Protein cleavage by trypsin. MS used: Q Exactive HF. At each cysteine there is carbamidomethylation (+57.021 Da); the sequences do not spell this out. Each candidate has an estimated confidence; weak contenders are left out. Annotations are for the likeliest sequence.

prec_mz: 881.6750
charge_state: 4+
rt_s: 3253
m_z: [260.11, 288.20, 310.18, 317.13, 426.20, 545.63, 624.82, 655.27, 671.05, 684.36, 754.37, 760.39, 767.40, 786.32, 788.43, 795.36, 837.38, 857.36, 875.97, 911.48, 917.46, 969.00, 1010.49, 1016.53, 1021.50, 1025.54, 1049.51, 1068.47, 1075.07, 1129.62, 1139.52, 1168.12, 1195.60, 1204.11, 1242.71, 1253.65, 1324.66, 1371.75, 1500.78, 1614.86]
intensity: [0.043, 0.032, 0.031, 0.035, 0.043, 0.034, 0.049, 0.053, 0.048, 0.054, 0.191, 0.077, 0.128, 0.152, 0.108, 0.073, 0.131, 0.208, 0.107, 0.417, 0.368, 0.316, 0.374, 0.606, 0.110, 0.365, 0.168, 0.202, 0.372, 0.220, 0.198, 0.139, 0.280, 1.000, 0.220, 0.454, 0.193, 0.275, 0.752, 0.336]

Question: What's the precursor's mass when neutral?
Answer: (m/z − 1.00728) × 4 = 3522.671 Da.

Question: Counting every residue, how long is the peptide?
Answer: It has 31 residues.

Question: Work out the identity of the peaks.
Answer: [(288.20, "y2 +LR"), (788.43, "y6"), (917.46, "y7 +E"), (1016.53, "y8 +V"), (1129.62, "y9 +I"), (1242.71, "y10 +L"), (1371.75, "y11 +E"), (1500.78, "y12 +E"), (875.97, "y14^2 +HL"), (911.48, "y15^2 +A"), (969.00, "y16^2 +D"), (1025.54, "y17^2 +L"), (1075.07, "y18^2 +V"), (1204.11, "y20^2 +EE"), (1253.65, "y21^2 +V"), (260.11, "b2 +VC"), (317.13, "b3 +G"), (1195.60, "y20-NH3^2"), (1068.47, "b20-NH3^2")]

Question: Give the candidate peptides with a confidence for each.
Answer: VCGENNSDAAVEEVLDAHLEELIVENKEELR
ID confidence: 99%

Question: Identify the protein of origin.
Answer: Uncharacterized protein (PPAR00522_LOCUS13724, A0A7S0V3E9, Polytomella parva), residues 95 to 125.